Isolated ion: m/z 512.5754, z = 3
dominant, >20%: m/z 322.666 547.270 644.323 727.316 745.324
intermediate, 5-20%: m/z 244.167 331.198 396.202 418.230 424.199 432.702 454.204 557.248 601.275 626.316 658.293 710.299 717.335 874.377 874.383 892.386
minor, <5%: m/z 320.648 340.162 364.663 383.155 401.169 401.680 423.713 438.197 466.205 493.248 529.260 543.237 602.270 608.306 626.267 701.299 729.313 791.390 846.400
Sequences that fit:
1. TTHNFGSFPESSPK (prob. 99%)
Elemental formula: C68H98N18O23 | Precursor error: -0.6 ppm | Bond coverage: 10 of 13
Annotated peaks: 644.323 y6; 745.324 b7; 727.316 b7-H2O; 547.270 y5; 322.666 y6++; 418.230 y4; 658.293 b6; 892.386 b8; 874.383 b8-H2O; 244.167 y2; 454.204 b4; 396.202 y7++; 717.335 a7; 331.198 y3; 601.275 b5; 626.316 y6-H2O; 529.260 y5-H2O; 791.390 y7; 320.648 b6-H2O++; 401.169 PESS internal; 340.162 b3

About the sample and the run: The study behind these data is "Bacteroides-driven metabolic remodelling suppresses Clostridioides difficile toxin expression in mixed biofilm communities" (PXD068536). The origin of the sample is Phocaeicola dorei CL02T00C15. Experimental condition: strain: CL02T00C15; medium: SAB+ broth. For digestion, trypsin was used. The instrument in this experiment was timsTOF Pro.